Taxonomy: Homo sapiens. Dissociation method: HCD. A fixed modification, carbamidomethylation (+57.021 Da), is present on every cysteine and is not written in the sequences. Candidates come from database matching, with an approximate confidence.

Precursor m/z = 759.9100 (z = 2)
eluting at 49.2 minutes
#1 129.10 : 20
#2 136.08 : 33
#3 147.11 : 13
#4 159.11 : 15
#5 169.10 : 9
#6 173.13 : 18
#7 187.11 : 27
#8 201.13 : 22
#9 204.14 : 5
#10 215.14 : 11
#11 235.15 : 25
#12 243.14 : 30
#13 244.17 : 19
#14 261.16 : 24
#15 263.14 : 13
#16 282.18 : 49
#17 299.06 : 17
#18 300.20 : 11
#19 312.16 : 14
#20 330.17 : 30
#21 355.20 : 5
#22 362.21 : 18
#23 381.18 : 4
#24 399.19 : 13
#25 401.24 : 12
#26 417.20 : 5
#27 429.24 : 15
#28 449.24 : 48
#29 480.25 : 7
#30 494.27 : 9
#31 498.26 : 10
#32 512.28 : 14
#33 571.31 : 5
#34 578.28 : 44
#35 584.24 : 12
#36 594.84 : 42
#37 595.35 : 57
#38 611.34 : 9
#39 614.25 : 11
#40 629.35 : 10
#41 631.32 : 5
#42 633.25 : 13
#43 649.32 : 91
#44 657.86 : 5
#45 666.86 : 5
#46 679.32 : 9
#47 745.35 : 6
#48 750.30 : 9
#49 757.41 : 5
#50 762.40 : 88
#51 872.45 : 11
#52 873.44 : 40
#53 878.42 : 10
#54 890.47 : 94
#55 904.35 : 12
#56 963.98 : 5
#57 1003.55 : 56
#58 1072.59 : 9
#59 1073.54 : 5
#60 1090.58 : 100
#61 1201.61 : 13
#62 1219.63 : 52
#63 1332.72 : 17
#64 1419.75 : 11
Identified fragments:
147.11	y1
204.14	y2
261.16	y3
362.21	y4
449.24	y5
578.28	y6
649.32	y7
762.40	y8
890.47	y9
1003.55	y10
1090.58	y11
1219.63	y12
1332.72	y13
666.86	y13²⁺
1419.75	y14
187.11	b2
300.20	b3
429.24	b4
629.35	b6
757.41	b7
129.10	y1-H2O
872.45	y9-H2O
873.44	y9-NH3
1201.61	y12-H2O
657.86	y13-H2O²⁺
169.10	b2-H2O
282.18	b3-H2O
498.26	b5-H2O
611.34	b6-H2O
159.11	a2
401.24	a4
173.13	SL-CO internal
201.13	SL internal
215.14	LE-CO internal
243.14	LE internal
312.16	SLE-H2O internal
330.17	SLE internal
417.20	SLES internal
Interpretation: VSLESLQLAESTGGK (0.99)
Formula: C64H111N17O25
Mass error: +7.7 ppm
Matched intensity: 74%
Source protein: rRNA methyltransferase 3, mitochondrial (MRM3, Q9HC36)
Position in protein: 362-376
Protein's organism: Homo sapiens
Measured neutral mass: 1517.805 Da
Residues whose order the peaks leave open: none